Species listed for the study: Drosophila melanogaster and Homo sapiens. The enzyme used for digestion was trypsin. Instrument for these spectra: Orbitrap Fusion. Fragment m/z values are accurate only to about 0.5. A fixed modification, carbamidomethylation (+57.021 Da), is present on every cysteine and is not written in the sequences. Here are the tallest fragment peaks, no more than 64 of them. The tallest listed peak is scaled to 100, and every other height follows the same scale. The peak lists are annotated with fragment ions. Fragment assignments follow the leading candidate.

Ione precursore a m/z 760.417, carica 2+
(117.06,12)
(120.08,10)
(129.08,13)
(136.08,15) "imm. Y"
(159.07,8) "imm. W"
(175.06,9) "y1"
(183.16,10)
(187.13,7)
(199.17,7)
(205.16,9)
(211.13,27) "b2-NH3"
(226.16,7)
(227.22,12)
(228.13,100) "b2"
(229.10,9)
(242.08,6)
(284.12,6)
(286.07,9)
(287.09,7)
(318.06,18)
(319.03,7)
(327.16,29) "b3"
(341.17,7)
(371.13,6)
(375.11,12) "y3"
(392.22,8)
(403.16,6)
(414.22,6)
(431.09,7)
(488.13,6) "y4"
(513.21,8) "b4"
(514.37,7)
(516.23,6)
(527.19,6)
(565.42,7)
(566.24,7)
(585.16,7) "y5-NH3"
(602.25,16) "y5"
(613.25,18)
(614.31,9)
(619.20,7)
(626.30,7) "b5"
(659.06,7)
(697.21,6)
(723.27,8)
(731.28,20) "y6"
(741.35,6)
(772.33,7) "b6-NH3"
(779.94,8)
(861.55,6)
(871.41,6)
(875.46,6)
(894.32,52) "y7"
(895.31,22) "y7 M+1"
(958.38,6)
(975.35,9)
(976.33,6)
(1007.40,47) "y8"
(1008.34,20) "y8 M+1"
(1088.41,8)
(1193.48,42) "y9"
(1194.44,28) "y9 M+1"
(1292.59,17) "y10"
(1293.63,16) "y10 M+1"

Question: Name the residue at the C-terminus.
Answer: Arginine, i.e. R.

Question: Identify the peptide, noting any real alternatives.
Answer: VQVWLYENISLR
Confidence: 99%

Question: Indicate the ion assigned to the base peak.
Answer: The peak at m/z 228.13 comes from b2, that is, the first 2 residues (VQ), charge 1+.

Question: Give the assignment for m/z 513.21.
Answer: m/z 513.21 is identified as b4, representing the first 4 residues (VQVW), charge 1+.

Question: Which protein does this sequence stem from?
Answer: Probable small nuclear ribonucleoprotein E (SmE, Q9VLV5, Drosophila melanogaster), residues 30 to 41.